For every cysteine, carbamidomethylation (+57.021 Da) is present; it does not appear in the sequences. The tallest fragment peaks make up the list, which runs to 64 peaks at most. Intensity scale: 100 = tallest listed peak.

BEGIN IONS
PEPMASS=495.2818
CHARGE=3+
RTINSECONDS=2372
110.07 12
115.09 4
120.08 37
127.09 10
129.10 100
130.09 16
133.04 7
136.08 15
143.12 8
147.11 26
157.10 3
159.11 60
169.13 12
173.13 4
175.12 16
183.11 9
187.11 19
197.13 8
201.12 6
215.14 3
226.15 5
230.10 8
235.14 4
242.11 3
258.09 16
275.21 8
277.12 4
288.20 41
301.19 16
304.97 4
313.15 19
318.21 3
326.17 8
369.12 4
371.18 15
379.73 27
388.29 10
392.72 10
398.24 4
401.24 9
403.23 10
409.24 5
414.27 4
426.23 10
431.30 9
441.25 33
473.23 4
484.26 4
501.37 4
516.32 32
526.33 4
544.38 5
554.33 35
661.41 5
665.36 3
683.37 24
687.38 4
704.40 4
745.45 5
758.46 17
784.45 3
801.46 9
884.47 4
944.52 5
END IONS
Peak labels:
147.11  y1
318.21  y2
431.30  y3
544.38  y4
801.46  y6
401.24  y6 2+
226.15  b2
157.10  b3 2+
441.25  b5
554.33  b6
683.37  b7
129.10  y1-H2O
130.09  y1-NH3
301.19  y2-NH3
414.27  y3-NH3
687.38  y5-NH3
392.72  y6-NH3 2+
665.36  b7-H2O
242.11  int. PSG
313.15  int. PSGA
371.18  int. PCI
426.23  int. PSGAI
484.26  int. PCIL
133.04  C(cam) immonium
Proposed sequence: KPSGAIEPCILK(carb)K
Est. probability: 90%
Alternatives: n/a
Mods: carbamylation on K12
Monoisotopic mass: 1482.8228 Da
Mass error: +0.5 ppm
Cleavages seen: 9 of 12
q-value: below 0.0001
Order not shown by the fragments: K1-P2, G4-A5, P8-C9

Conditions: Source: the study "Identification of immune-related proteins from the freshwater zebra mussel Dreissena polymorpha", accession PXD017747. Organism(s): Dreissena polymorpha. Cleavage enzyme: trypsin. Instrument for these spectra: Q Exactive HF.